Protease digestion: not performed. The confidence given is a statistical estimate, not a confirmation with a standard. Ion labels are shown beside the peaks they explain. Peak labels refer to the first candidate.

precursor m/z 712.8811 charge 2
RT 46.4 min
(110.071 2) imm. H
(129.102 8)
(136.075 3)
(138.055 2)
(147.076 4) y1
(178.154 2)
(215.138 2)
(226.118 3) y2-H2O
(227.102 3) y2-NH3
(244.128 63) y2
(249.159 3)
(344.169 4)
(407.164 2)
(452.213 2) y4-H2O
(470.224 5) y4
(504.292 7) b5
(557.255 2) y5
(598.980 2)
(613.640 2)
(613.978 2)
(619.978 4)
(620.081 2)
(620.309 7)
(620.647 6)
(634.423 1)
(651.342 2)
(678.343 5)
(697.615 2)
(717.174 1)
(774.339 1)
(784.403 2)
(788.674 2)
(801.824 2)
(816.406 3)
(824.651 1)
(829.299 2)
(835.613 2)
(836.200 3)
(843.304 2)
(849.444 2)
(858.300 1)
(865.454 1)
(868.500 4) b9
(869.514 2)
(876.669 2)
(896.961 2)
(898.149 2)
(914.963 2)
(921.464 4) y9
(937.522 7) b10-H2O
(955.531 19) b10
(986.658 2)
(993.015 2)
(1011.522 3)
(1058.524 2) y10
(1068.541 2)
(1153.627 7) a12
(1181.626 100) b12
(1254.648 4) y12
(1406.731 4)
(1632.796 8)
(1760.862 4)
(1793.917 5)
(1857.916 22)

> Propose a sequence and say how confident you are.
LGPVHPGPLSPEPQ, secure

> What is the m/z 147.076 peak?
The peak at m/z 147.076 comes from y1, that is, the last residue (Q), charge 1+.